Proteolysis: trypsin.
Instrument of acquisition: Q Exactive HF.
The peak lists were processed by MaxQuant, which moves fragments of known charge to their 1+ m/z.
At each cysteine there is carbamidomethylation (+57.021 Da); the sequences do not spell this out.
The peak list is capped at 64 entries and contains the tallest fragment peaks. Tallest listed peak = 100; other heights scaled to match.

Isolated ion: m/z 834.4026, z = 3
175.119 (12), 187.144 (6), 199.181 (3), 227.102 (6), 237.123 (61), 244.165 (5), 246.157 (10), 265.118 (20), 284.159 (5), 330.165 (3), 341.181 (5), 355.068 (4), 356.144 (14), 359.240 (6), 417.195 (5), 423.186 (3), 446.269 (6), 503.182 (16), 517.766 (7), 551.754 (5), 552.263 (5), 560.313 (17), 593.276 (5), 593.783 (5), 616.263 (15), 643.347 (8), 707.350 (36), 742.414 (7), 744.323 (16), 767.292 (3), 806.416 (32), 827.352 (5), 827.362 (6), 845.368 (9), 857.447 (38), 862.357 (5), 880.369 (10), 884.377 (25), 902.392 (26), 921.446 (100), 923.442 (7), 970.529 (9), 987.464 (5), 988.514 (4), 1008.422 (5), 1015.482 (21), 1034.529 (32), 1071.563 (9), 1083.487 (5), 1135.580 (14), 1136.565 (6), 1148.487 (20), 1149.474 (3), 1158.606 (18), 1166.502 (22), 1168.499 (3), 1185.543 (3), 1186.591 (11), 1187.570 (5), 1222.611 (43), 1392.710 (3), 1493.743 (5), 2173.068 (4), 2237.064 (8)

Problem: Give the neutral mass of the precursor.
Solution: 2500.186 Da; that is (m/z − 1.00728) times 3.

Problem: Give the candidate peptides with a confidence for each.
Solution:
1. TYPEEM[+15.9949]IQTGISTIDVM[+15.9949]NSIAR (secure, 99%)

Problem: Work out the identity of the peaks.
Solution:
175.119	y1 +R
246.157	y2 +A
359.240	y3 +I
446.269	y4 +S
560.313	y5 +N
707.350	y6 +M[+15.9949]
806.416	y7 +V
921.446	y8 +D
1034.529	y9 +I
517.766	y9²⁺
1135.580	y10 +T
1222.611	y11 +S
1392.710	y13 +GI
1493.743	y14 +T
2237.064	y20
265.118	b2 +TY
767.292	b6
880.369	b7 +I
1008.422	b8 +Q
1166.502	b10 +TG
643.347	y6-CH4SO
742.414	y7-CH4SO
857.447	y8-CH4SO
970.529	y9-CH4SO
1158.606	y11-CH4SO
2173.068	y20-CH4SO
862.357	b7-H2O
1148.487	b10-H2O
1149.474	b10-NH3
237.123	a2
227.102	internal PE
330.165	internal TID
356.144	internal PEE
417.195	internal STID
503.182	internal PEEM[+15.9949]
616.263	internal PEEM[+15.9949]I
744.323	internal PEEM[+15.9949]IQ

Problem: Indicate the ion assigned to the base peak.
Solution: The signal at m/z 921.446 is annotated y8: the last 8 residues (DVMNSIAR), charge 1+.

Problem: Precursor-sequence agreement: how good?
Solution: From the calculated m/z, 834.4015, an error of +1.4 ppm follows.